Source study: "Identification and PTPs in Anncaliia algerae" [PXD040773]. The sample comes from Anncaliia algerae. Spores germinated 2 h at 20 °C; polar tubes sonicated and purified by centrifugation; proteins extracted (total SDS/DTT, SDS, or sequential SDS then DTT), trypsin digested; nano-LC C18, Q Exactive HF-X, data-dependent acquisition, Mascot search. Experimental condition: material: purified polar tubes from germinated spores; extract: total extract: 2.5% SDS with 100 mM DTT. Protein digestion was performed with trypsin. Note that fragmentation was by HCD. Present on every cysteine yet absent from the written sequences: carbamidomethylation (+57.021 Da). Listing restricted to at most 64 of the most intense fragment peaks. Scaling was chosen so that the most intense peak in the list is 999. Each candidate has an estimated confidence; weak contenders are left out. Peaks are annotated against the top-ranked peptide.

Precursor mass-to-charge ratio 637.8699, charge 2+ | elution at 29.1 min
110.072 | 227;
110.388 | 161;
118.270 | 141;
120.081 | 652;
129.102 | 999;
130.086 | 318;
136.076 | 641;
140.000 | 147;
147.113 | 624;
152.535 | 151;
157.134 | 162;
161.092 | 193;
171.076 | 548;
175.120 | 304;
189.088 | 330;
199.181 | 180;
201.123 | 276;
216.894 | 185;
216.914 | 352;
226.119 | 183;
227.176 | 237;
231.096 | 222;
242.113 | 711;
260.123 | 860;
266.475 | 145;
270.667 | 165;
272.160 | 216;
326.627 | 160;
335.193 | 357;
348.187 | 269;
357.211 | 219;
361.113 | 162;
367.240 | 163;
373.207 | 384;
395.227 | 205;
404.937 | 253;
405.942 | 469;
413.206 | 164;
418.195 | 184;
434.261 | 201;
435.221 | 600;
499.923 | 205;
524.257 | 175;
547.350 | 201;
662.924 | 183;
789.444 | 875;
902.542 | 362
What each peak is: y1 +K (147.113), y3 +NS (348.187), y4 +S (435.221), y8 (789.444), y8++ (395.227), y9 +L (902.542), b2 +TS (189.088), b3 +A (260.123), b4 +L (373.207), y1-H2O (129.102), y1-NH3 (130.086), y4-NH3 (418.195), b2-H2O (171.076), b3-H2O (242.113), a2 (161.092), int. LL-CO (199.181), int. IS (201.123), int. LL (227.176), int. SAL (272.160)
Proposed peptide: TSALLGLAISNSK, probability 99%
Modified residues: none | Chemical formula: C55H99N15O19 | Monoisotopic mass: 1273.7242 Da | Mass error: +0.8 ppm | Cleavages seen: 7 of 12 | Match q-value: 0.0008 | Protein match: RPN1 N-terminal domain-containing protein (H312_03248, A0A059EWV9) | Organism: Anncaliia algerae | Residues whose order the peaks leave open: T1-S2, G6-I9, N11-S12